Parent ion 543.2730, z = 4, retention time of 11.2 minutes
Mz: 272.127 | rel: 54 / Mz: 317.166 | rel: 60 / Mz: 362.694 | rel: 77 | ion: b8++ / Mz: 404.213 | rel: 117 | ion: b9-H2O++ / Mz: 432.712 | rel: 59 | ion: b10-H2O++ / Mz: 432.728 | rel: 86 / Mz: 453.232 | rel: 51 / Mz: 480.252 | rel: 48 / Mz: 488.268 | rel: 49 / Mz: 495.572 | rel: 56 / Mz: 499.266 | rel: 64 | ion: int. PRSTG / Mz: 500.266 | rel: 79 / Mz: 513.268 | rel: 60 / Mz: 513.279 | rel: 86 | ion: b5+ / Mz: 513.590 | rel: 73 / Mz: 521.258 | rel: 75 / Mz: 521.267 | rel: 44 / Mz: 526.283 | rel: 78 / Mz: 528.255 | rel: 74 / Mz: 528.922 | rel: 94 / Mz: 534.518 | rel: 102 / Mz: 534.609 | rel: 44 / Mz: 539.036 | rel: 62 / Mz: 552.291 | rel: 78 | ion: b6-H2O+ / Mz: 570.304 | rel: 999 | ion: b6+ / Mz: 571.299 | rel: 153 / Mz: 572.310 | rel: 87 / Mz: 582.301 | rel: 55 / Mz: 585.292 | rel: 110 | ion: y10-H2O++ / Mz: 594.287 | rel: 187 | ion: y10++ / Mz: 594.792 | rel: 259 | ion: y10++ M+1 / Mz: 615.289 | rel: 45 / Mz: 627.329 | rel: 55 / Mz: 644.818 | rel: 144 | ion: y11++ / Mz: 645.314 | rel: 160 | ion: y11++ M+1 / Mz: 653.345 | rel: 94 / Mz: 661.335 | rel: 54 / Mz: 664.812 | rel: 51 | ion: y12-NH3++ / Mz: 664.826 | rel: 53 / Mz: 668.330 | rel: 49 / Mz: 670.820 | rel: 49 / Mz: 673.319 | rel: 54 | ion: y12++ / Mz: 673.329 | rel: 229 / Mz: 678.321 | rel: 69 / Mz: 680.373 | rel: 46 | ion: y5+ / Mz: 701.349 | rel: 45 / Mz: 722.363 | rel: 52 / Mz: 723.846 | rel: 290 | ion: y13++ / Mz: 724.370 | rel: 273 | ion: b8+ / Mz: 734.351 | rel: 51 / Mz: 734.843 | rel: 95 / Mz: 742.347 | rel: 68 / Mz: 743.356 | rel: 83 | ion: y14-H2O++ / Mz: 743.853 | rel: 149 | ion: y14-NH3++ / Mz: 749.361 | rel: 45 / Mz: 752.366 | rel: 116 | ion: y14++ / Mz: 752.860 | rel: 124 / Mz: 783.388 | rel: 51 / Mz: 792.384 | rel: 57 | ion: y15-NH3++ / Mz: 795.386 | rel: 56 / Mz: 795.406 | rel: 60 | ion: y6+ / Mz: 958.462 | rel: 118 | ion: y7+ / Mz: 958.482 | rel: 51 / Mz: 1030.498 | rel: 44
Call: APRSTGPGTGTGTAYDRKDYV
Probability correct: 0.99
Modified residues: none
Molecular formula: C92H144N28O33
Error: +8.2 ppm
Share of listed intensity explained: 56%
Backbone bonds with an ion: 10 of 20
Taxon: Mus musculus
Neutral mass: 2169.063 Da
Stretches of unproven order: A1-T5, G12-A14, R17-V21

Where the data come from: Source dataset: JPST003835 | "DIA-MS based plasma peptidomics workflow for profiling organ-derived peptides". Taxonomy: Mus musculus. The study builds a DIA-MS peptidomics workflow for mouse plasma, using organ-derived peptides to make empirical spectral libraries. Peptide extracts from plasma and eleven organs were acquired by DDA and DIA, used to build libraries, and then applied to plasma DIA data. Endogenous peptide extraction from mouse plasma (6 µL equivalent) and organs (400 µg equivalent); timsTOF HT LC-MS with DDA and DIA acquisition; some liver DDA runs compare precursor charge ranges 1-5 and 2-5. Protease digestion: not performed. Data acquired on timsTOF HT.